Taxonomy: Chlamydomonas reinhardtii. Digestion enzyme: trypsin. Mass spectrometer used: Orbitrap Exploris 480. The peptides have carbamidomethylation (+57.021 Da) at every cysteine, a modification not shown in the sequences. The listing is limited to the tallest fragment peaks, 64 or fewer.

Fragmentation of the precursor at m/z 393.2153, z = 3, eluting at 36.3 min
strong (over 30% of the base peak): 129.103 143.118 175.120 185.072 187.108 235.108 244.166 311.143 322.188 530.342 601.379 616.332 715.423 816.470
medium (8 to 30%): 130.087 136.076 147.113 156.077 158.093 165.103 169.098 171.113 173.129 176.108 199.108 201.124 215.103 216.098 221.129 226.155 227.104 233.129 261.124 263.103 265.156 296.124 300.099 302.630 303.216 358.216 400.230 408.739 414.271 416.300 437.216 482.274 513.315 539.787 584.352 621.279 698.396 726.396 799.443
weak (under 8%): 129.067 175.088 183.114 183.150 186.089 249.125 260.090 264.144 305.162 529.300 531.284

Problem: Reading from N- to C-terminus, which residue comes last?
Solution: R, that is, arginine.

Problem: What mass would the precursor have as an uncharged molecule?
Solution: That works out to 1176.624 Da: (m/z − 1.00728) × 3.

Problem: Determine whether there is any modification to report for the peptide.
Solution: No modifications to list.

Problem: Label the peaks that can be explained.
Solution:
y1 175.120
y2 303.216
y3 416.300
y4 530.342
y5 601.379
y6 715.423
y6(2+) 358.216
y7 816.470
y7(2+) 408.739
y8(2+) 482.274
y9(2+) 539.787
b2 215.103
y1-17 158.093
y4-17 513.315
y5-17 584.352
y6-17 698.396
y7-17 799.443
y7-17(2+) 400.230
a2 187.108

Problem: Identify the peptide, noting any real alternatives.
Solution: VDFTNANLKR
Estimated probability: 99%
Next best: none

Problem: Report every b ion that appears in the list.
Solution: b2.

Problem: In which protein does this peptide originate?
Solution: Thylakoid lumenal 17.4 kDa protein, chloroplastic (CHLRE_09g404000v5, A0A2K3DCL9), residues 149 to 158.

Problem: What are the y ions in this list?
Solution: y1, y2, y3, y4, y5, y6, y7, y8 and y9.